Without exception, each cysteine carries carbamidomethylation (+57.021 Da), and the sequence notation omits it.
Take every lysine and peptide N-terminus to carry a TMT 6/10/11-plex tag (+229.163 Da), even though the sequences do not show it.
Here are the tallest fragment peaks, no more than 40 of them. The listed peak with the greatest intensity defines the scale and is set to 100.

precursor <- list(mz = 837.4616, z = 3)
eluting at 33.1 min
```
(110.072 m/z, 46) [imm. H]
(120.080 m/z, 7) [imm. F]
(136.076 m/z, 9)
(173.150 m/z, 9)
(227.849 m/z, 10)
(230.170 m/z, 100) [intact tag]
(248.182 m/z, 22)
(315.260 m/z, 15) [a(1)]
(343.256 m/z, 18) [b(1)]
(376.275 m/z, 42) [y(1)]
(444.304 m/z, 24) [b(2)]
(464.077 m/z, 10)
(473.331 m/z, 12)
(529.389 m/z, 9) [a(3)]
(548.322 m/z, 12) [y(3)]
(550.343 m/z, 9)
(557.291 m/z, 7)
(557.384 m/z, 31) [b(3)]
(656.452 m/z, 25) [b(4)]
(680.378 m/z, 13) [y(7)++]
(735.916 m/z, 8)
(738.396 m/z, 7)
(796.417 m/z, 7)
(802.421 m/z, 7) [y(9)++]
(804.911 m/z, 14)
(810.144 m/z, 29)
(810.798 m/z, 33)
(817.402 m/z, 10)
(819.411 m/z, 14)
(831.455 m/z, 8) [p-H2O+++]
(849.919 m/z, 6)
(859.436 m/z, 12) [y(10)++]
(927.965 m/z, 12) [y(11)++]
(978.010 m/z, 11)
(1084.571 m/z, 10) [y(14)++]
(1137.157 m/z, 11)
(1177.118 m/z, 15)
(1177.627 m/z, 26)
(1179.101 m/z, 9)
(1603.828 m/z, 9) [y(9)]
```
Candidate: ITIVHNEDCFFKGDK [0.99]
Mods: only the fixed ones
Molecular formula: C105[13C]12H183N24[15N]3O31S
Theoretical neutral mass: 2509.3608 Da
Error: +0.9 ppm
Intensity explained: 58%
Bond coverage: 9 of 14
Stretches of unproven order: E7-D8, C9-K12, G13-D14

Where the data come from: The sample was obtained from Homo sapiens. The sample: material: vitreous humor. Peptides were produced with trypsin as the protease. Instrument = Orbitrap Exploris 480; fragmentation = HCD.